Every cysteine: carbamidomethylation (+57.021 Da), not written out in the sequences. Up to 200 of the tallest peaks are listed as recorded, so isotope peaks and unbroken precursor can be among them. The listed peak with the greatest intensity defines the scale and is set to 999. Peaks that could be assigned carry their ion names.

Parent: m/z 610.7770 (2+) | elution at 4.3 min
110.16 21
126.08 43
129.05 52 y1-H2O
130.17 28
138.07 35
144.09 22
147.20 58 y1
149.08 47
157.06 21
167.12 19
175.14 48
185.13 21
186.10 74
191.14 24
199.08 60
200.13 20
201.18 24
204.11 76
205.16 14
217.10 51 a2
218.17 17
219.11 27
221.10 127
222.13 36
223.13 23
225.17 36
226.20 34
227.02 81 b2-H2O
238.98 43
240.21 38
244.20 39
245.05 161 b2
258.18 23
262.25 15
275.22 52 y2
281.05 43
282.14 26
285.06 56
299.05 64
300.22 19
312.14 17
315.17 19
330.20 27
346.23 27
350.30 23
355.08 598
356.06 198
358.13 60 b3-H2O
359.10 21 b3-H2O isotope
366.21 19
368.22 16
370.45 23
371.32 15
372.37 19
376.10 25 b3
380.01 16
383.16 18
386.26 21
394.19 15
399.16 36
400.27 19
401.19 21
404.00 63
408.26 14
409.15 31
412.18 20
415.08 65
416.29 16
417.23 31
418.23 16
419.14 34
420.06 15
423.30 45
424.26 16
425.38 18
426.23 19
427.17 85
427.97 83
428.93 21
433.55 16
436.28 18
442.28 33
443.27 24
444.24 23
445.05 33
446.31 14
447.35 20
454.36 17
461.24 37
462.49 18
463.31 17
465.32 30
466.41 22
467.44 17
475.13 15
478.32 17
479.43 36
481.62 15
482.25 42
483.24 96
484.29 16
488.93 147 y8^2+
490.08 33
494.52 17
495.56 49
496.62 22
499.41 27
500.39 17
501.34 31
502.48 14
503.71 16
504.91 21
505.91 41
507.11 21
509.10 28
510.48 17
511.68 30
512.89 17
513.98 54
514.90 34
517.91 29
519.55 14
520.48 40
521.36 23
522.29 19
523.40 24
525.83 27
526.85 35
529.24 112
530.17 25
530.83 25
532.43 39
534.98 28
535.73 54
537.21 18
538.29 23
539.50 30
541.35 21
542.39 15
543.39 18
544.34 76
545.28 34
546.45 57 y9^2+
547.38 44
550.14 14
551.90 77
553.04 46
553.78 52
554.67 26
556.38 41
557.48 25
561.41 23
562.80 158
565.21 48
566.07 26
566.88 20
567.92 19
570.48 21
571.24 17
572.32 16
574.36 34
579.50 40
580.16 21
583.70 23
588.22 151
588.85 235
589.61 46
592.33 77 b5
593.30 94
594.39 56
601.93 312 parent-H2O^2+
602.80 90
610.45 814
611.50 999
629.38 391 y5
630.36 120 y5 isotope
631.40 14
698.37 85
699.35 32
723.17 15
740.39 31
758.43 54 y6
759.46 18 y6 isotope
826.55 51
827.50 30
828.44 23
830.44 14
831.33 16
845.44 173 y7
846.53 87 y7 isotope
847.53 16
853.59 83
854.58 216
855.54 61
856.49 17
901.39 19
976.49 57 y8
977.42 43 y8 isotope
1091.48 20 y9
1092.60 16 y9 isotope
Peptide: EDMSEPQEKK
Match confidence: high, 99%
Molecular formula: C49H81N13O21S | Share of listed intensity explained: 20% | Protein: SPARC-like protein 1 (SPARCL1, Q14515) | Residues: 124-133 | Taxon: Homo sapiens | Precursor neutral mass: 1219.539 Da | Residues the ladder does not order: P6-E8

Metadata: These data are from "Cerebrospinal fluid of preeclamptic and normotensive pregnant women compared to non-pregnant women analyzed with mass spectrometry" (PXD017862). Origin (species): Homo sapiens. Conditions of this sample: material: cerebrospinal fluid; clinical group: non-pregnant. Proteolytic enzyme: trypsin. Fragmentation was carried out by HCD, with Orbitrap Fusion Lumos as the instrument. Fragment tolerance: 0.5 m/z.